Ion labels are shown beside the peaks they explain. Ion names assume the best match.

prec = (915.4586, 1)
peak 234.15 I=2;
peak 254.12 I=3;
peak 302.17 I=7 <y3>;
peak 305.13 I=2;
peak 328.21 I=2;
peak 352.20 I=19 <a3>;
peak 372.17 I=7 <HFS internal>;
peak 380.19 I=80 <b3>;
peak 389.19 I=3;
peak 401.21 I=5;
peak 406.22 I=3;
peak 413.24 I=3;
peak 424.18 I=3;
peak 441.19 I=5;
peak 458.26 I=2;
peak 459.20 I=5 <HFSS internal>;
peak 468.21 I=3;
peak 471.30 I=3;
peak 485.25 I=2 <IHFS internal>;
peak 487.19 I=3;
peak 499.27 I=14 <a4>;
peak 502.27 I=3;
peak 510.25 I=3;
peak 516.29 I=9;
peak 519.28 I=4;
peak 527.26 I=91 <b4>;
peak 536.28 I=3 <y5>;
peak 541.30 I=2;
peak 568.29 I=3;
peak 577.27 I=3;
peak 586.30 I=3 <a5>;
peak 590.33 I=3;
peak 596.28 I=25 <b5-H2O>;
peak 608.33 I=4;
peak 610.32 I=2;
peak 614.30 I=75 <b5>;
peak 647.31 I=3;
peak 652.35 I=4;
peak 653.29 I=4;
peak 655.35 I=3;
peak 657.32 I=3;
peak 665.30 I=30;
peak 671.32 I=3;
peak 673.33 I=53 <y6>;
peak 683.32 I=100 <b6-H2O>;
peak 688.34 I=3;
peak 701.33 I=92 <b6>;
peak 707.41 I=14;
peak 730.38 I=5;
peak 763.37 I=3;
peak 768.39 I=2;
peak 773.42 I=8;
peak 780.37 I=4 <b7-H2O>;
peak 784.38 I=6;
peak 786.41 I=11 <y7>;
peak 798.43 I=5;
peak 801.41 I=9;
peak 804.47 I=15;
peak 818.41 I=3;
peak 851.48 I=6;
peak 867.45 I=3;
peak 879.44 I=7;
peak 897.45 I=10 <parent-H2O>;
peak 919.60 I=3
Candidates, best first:
  [+42.0106]-SIHFSSPV	99%
Modifications: acetylation on the N-terminus
Molecular formula: C42H62N10O13
Theoretical neutral mass: 914.4498 Da
Intensity explained: 73%
Bond coverage: 6 of 7
Protein: Keratin, type II cytoskeletal 7 (KRT7, P08729)
Organism: Homo sapiens
Residues the ladder does not order: P7-V8

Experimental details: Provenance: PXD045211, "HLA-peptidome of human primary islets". Sample origin: Homo sapiens. The sample: material: pancreatic islets; clinical group: non-diabetic donor; treatment: none (untreated); extract: HLA class I-bound peptides (W6/32 immunoprecipitation). Was there a digestion step? No, the peptides were measured without protease treatment. The instrument was timsTOF SCP.